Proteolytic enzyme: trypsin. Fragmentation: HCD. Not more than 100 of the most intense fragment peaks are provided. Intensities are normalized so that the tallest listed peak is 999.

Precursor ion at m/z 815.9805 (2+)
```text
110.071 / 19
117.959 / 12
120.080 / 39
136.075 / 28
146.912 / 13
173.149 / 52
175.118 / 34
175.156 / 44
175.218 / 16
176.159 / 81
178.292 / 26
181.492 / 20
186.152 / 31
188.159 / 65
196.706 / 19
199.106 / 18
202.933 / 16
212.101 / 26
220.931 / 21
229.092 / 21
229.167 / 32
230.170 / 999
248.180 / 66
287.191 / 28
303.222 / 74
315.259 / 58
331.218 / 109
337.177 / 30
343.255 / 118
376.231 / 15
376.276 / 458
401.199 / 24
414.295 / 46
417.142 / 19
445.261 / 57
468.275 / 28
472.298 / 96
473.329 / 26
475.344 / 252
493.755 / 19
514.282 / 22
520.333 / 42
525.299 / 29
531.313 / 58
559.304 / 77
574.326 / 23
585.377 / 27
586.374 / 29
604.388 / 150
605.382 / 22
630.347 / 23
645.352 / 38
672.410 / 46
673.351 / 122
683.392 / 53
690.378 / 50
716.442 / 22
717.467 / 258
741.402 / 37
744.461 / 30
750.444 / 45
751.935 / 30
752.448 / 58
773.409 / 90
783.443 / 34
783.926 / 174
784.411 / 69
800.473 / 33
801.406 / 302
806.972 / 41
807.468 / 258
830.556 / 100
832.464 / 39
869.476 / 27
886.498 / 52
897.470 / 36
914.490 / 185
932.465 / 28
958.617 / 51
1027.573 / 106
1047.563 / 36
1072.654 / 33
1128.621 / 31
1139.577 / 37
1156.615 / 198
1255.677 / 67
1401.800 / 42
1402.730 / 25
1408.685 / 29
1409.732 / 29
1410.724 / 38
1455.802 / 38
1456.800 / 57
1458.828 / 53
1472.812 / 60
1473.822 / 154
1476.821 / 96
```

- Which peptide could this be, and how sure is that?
  [TMT6plex]-TNNNQILEVK[TMT6plex] [secure]

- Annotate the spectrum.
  [(229.09, "NN internal"), (230.17, "cleaved tag"), (303.22, "a1"), (331.22, "b1"), (376.28, "y1"), (445.26, "b2"), (475.34, "y2"), (531.31, "a3"), (559.30, "b3"), (586.37, "y3-H2O"), (604.39, "y3"), (645.35, "a4"), (673.35, "b4"), (717.47, "y4"), (773.41, "a5"), (801.41, "b5"), (806.97, "precursor-H2O^2"), (807.47, "precursor-NH3^2"), (830.56, "y5"), (886.50, "a6"), (897.47, "b6-NH3"), (914.49, "b6"), (958.62, "y6"), (1027.57, "b7"), (1072.65, "y7"), (1128.62, "a8"), (1156.62, "b8"), (1255.68, "b9")]

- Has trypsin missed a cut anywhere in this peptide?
  It has none.

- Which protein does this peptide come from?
  Protein AF-9 (MLLT3, P42568, Homo sapiens), residues 473 to 482; the same sequence is also encoded elsewhere (other genes: 1).

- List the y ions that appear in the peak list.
  y1, y2, y3, y4, y5, y6 and y7.